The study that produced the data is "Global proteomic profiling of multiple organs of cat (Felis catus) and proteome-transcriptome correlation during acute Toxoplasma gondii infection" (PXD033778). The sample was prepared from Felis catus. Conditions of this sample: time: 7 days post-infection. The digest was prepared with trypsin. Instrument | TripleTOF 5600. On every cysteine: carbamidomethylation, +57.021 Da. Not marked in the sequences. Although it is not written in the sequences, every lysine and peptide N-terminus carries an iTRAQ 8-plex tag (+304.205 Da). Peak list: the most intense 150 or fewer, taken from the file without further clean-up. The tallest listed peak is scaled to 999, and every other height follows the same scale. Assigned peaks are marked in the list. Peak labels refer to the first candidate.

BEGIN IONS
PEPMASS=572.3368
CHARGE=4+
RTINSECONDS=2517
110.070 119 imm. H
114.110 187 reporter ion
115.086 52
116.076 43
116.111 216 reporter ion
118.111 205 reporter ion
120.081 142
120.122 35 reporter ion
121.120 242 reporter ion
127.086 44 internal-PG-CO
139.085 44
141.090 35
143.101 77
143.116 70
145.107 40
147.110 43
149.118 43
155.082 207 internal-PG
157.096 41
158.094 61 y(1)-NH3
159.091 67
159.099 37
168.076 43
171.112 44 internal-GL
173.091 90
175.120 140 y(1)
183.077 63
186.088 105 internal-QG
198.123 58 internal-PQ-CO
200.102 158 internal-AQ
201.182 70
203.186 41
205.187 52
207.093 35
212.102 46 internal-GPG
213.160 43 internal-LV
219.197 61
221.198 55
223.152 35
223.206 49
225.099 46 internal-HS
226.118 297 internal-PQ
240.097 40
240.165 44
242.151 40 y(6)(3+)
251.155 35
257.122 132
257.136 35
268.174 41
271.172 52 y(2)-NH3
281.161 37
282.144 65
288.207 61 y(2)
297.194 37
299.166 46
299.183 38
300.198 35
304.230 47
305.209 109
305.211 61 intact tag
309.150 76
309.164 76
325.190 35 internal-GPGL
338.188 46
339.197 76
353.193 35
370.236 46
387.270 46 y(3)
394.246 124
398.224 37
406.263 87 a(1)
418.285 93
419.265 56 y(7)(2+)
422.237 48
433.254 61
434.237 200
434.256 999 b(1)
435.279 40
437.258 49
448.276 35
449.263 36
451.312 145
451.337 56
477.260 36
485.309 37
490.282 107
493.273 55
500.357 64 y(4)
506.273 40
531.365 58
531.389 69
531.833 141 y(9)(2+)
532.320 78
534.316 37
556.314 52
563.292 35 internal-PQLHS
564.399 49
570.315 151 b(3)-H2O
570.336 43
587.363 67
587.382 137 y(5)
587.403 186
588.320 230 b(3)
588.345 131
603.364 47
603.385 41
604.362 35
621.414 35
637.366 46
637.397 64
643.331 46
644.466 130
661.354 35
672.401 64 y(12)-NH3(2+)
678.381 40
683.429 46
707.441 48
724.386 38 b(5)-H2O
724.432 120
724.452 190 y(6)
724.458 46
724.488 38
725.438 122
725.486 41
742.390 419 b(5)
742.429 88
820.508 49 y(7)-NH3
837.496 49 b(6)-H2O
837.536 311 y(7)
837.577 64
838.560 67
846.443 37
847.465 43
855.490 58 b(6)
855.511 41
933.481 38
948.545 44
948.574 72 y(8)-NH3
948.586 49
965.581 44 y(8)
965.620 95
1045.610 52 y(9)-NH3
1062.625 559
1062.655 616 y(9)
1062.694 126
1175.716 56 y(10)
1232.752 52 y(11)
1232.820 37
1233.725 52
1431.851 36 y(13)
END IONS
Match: EPGPGLAQGLPQLHSLVLR (confident)
Modified residues: only the fixed ones; Calculated mass: 2285.3163 Da; Matched intensity: 49%; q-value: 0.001; Taxon: Felis catus; Precursor neutral mass: 2285.318 Da; Residues whose order the peaks leave open: P2-G3, P4-G5, A7-Q8